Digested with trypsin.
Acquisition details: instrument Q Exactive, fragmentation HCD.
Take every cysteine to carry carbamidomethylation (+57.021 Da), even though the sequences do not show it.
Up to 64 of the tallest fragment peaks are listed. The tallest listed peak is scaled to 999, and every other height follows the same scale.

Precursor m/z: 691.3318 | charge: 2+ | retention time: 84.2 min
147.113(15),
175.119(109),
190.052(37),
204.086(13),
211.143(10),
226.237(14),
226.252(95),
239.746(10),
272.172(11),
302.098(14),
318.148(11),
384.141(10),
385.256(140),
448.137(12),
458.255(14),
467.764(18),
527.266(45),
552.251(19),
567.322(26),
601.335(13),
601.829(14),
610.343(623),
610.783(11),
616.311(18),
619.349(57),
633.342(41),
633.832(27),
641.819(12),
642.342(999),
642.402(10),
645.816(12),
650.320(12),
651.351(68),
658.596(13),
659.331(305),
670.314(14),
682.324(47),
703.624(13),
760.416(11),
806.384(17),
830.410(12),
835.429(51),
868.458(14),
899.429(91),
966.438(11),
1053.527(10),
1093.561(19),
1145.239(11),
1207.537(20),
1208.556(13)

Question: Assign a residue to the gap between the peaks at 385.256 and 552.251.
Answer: The difference is 166.995, which corresponds to serine (S) with phosphorylation, residue mass 166.998.

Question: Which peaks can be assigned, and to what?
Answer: 175.119 is y1 | 385.256 is y3 | 552.251 is y4 | 467.764 is y7++ | 190.052 is b1 | 448.137 is b3 | 830.410 is b6 | 1207.537 is b9 | 384.141 is b3-CH4SO | 899.429 is b7-H3PO4 | 642.342 is precursor-H3PO4++ | 659.331 is precursor-CH4SO++ | 682.324 is precursor-H2O++ | 211.143 is int. PL

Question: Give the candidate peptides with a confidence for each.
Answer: (+42.01)-M(+15.99)EEIRLS(+79.97)PLR
Est. probability: 99%